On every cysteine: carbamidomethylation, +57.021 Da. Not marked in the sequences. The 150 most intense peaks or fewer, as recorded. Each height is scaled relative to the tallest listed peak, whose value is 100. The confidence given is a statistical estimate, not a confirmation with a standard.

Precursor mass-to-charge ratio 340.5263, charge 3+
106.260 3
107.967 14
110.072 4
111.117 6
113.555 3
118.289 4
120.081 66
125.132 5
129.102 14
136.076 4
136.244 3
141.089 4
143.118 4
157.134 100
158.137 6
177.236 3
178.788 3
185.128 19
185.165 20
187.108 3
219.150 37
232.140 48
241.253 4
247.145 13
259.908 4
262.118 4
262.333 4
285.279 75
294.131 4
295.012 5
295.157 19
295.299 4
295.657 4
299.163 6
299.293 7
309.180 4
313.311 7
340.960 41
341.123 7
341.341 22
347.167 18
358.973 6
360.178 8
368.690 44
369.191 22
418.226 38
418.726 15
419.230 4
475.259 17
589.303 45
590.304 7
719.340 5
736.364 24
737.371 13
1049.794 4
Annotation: {"232.140": "y2+ +GR", "347.167": "y3+ +D", "475.259": "y4+ +K", "589.303": "y5+ +N", "295.157": "y5++", "736.364": "y6+ +F", "368.690": "y6++", "418.226": "y7++ +V", "185.128": "b2+ +AL", "719.340": "y6-NH3+", "360.178": "y6-NH3++", "157.134": "a2+", "219.150": "int VF-CO", "247.145": "int VF", "262.118": "int FN", "120.081": "imm(F)", "158.137": "a2+ 13C", "295.657": "y5++ 13C", "369.191": "y6++ 13C", "418.726": "y7++ 13C", "419.230": "y7++ 13C2", "590.304": "y5+ 13C", "737.371": "y6+ 13C"}
Putative IDs:
1. ALVFNKDGR (confidence 99%)
Monoisotopic mass: 1018.5560 Da
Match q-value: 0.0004
Source protein: Reelin (Reln, Q60841)
Taxon: Mus musculus
Measured neutral mass: 1018.557 Da
Order not shown by the fragments: A1-L2, G8-R9

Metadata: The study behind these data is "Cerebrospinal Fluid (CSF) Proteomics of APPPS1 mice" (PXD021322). Organism: Mus musculus. The sample: material: cerebrospinal fluid; time: adult. Proteolytic enzyme: trypsin. Fragment spectra were generated by HCD and measured on Q Exactive.